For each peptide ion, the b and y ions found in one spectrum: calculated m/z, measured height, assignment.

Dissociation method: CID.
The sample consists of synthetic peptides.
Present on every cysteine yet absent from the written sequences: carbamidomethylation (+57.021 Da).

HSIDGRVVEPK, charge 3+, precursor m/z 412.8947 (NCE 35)
147.113 3 y1
187.108 1 y3 2+
225.098 7 b2
227.108 2 b4 2+
244.166 40 y2
255.619 1 b5 2+
286.176 1 y5 2+
333.670 1 b6 2+
338.182 1 b3
364.227 1 y6 2+
373.208 1 y3
383.204 1 b7 2+
392.737 100 y7 2+
432.738 4 b8 2+
450.251 1 y8 2+
453.209 42 b4
472.277 1 y4
497.259 73 b9 2+
506.793 6 y9 2+
510.231 1 b5
545.786 8 b10 2+
550.309 11 y10 2+
571.345 1 y5
666.332 1 b6
727.446 1 y6
765.400 1 b7
784.468 1 y7
864.469 1 b8
899.495 1 y8
993.511 1 b9

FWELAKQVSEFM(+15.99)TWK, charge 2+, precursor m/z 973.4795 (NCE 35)
333.192 6 y2
334.155 27 b2
434.240 16 y3
452.240 2 b7 2+
463.198 29 b3
472.713 6 y7 2+
522.247 1 y8 2+
576.282 16 b4
581.275 12 y4
586.276 3 y9 2+
609.811 2 b10 2+
647.319 40 b5
650.324 1 y10 2+
685.842 2 y11 2+
728.344 30 y5
742.384 15 y12 2+
756.863 6 b12 2+
775.414 18 b6
806.906 22 y13 2+
857.386 24 y6
899.945 20 y14 2+
900.427 20 b14 2+
903.472 36 b7
944.418 100 y7
1002.541 45 b8
1043.487 42 y8
1089.573 21 b9
1171.545 81 y9
1218.615 26 b10
1299.640 48 y10
1365.684 13 b11
1370.677 40 y11
1483.761 13 y12
1512.719 7 b12
1612.804 8 y13
1613.767 12 b13
1799.846 3 b14

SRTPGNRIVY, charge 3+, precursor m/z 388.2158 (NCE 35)
173.098 1 b3 2+
182.081 16 y1
221.624 1 b4 2+
244.140 1 b2
250.135 1 b5 2+
275.671 1 y4 2+
281.150 2 y2
307.156 1 b6 2+
345.188 1 b3
361.203 1 y6 2+
394.234 1 y3
409.730 1 y7 2+
441.749 6 b8 2+
442.241 2 b4
460.253 1 y8 2+
491.283 100 b9 2+
499.262 1 b5
538.304 1 y9 2+
550.335 1 y4
613.305 1 b6
664.378 1 y5
721.399 1 y6

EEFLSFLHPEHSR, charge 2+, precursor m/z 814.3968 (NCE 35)
259.092 2 b2
262.151 1 y2
381.686 1 y6 2+
399.210 8 y3
406.161 4 b3
438.228 1 y7 2+
502.248 1 b8 2+
511.762 2 y8 2+
519.245 1 b4
528.253 3 y4
555.278 5 y9 2+
606.277 2 b5
611.820 8 y10 2+
615.295 1 b10 2+
625.305 100 y5
685.354 12 y11 2+
727.341 1 b12 2+
749.875 5 y12 2+
753.345 5 b6
762.364 52 y6
866.429 5 b7
875.448 20 y7
1003.488 34 b8
1022.517 15 y8
1100.541 1 b9
1109.549 19 y9
1222.633 2 y10
1229.584 4 b10
1366.643 2 b11
1369.701 1 y11
1453.675 1 b12

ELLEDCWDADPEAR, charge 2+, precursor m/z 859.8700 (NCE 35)
243.134 1 b2
246.156 3 y2
356.218 2 b3
375.199 1 y3
387.175 2 y7 2+
472.251 100 y4
480.215 1 y8 2+
485.261 4 b4
560.230 1 y9 2+
587.278 38 y5
600.288 6 b5
617.743 6 y10 2+
658.315 27 y6
682.265 4 y11 2+
738.807 33 y12 2+
760.318 8 b6
773.342 46 y7
795.349 3 y13 2+
946.398 12 b7
959.422 32 y8
1061.424 15 b8
1119.452 26 y9
1132.462 19 b9
1234.479 42 y10
1247.489 72 b10
1344.541 1 b11
1363.522 22 y11
1473.584 4 b12
1476.606 5 y12
1544.621 5 b13

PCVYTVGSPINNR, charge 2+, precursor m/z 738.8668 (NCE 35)
258.091 12 b2
289.162 3 y2
357.159 20 b3
379.201 1 y7 2+
403.205 7 y3
479.259 1 y9 2+
516.289 1 y4
520.222 17 b4
610.325 2 y11 2+
613.342 34 y5
621.270 8 b5
690.340 5 y12 2+
700.374 19 y6
720.339 64 b6
757.395 100 y7
777.360 1 b7
856.464 37 y8
864.392 6 b8
957.511 47 y9
961.445 1 b9
1074.529 17 b10
1120.575 50 y10
1188.572 2 b11
1219.643 18 y11
1302.615 3 b12
1379.674 1 y12

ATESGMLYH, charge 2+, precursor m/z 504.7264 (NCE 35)
156.077 22 y1
173.092 31 b2
282.136 1 y4 2+
302.135 7 b3
310.647 2 y5 2+
319.140 26 y2
354.163 2 y6 2+
389.167 24 b4
418.684 44 y7 2+
432.224 41 y3
446.188 16 b5
469.208 29 y8 2+
563.265 23 y4
577.229 10 b6
620.286 67 y5
690.313 12 b7
707.318 86 y6
836.361 100 y7
853.376 13 b8
937.408 1 y8

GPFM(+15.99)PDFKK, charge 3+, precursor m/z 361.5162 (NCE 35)
138.108 1 y2 2+
147.113 2 y1
155.081 7 b2
211.642 25 y3 2+
269.155 1 y4 2+
275.208 1 y2
302.150 2 b3
317.682 6 y5 2+
391.199 9 y6 2+
422.276 4 y3
449.185 5 b4
464.733 100 y7 2+
468.718 1 b8 2+
513.260 4 y8 2+
537.303 1 y4
546.238 1 b5
634.356 13 y5
661.265 6 b6
781.391 1 y6
808.333 1 b7
928.460 1 y7
936.428 1 b8